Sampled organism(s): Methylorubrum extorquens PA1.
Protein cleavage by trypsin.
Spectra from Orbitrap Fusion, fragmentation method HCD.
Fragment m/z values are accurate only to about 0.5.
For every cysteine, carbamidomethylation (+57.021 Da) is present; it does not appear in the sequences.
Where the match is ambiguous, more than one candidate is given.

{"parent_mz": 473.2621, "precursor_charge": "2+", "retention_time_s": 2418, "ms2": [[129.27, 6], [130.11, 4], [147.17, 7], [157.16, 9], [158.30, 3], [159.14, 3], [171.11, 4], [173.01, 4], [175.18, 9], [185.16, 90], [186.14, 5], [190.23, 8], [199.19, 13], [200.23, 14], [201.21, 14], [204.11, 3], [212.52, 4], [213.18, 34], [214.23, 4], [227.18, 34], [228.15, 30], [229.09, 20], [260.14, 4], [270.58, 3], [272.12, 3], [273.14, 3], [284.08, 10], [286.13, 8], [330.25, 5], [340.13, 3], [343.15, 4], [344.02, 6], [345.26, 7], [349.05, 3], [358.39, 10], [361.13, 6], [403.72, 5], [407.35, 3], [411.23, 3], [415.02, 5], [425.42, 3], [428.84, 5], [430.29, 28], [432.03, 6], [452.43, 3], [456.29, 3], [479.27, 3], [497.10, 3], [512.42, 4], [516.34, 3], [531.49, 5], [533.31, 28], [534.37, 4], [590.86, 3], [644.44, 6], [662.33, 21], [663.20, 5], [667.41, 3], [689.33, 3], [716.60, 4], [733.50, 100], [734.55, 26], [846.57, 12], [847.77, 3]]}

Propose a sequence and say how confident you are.
VLAETAWR (99%)

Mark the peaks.
y1 at 175.18, y2 at 361.13, y4 at 533.31, y5 at 662.33, y6 at 733.50, y7 at 846.57, b2 at 213.18, b3 at 284.08, y1-H2O at 157.16, y4-NH3 at 516.34, y6-H2O++ at 358.39, a2 at 185.16, imm W at 159.14, y4 M+1 at 534.37, y5 M+1 at 663.20, y6 M+1 at 734.55

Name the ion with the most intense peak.
Identity of m/z 733.50: y6 - the last 6 residues (AETAWR), charge 1+.

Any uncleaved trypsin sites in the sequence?
No missed sites.

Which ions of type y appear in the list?
y1, y2, y4, y5, y6 and y7.